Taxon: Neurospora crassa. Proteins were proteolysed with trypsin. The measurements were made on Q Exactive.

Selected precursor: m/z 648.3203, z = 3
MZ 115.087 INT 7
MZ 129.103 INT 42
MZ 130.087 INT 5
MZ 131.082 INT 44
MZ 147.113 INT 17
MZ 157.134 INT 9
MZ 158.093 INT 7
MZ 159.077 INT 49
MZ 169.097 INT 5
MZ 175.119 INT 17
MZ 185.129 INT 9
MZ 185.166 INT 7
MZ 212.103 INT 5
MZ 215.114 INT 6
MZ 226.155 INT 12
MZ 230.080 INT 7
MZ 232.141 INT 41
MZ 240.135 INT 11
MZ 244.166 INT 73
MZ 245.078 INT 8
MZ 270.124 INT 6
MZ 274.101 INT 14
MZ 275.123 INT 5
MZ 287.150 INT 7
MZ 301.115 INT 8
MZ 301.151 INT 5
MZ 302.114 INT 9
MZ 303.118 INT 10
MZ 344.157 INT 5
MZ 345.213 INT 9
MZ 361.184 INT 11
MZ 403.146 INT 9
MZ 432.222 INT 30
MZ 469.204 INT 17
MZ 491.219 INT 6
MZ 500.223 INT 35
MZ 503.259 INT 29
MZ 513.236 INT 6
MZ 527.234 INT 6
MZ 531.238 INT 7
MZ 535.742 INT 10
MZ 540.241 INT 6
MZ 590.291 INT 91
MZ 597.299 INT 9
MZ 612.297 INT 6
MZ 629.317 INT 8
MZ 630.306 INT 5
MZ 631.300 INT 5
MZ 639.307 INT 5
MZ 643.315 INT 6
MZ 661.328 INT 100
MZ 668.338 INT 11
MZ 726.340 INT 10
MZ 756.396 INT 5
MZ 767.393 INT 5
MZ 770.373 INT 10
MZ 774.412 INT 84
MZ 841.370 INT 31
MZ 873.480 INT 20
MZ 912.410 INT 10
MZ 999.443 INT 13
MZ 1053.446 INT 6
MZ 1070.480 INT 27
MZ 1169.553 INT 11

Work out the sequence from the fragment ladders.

At charge 3+, a precursor m/z of 648.3203 gives a neutral mass of 1941.939 Da.

y ladder from the C-terminus, baseline water + proton = 19.018:
y1 175.119: +156.101 = R
y2 232.141: +57.022 = G
y3 361.184: +129.043 = E
y4 432.222: +71.038 = A
y5 503.259: +71.037 = A
y6 590.291: +87.032 = S
y7 661.328: +71.037 = A
y8 774.412: +113.084 = L/I
y9 873.480: +99.068 = V
Interval from the last y ion to the full peptide (MH+): 1069.47 = residues left unassigned

Here is the b series, read from the N-terminus and starting from a proton (1.007):
b2 159.077: +158.070 = a gap consistent with A + S, or G + T
b3 274.101: +115.024 = D
b4 403.146: +129.045 = E
b5 531.238: +128.092 = K
b? 770.373: +239.135 = residues left unassigned
b? 999.443: +229.070 = a gap consistent with D + N
b? 1070.480: +71.037 = A
b? 1169.553: +99.073 = V

Result: [158.070]DEK[239.135][229.070]AVLASAAEGR, incomplete where a mass is shown. Any L could be I.

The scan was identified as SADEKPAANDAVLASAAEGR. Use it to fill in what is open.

Gap 158.070 -> SA (158.069)
Gap 239.135 -> PAA (239.127)
Gap 229.070 -> ND (229.070)
Its calculated mass is 1941.939 Da, and the precursor gives 1941.939.

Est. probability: 99%
Assignments: y7+ = 661.328, y6+ = 590.291, y8+ = 774.412, b2+ = 159.077, a2+ = 131.082, y2+ = 232.141, b10++ = 500.223, y4+ = 432.222, y5+ = 503.259, b11+ = 1070.480, y9+ = 873.480, y1+ = 175.119, internal PAAND = 469.204, b3+ = 274.101, b10+ = 999.443, internal KP = 226.155, internal PAA = 240.135, y3+ = 361.184, b12+ = 1169.553, b14-H2O++ = 668.338, b8+ = 770.373, b11++ = 535.742, b4+ = 403.146, internal LA-CO = 157.134, internal LA = 185.129, internal AND = 301.115, internal DE = 245.078, y1-NH3+ = 158.093, b5+ = 531.238, internal ND = 230.080, y7-H2O+ = 643.315, y2-NH3+ = 215.114, b10-H2O++ = 491.219, b5-H2O+ = 513.236, b11-NH3++ = 527.234, internal PAANDA = 540.241, b11-NH3+ = 1053.446, y3-NH3+ = 344.157, internal ASAA = 301.151, y8-H2O+ = 756.396, internal PA = 169.097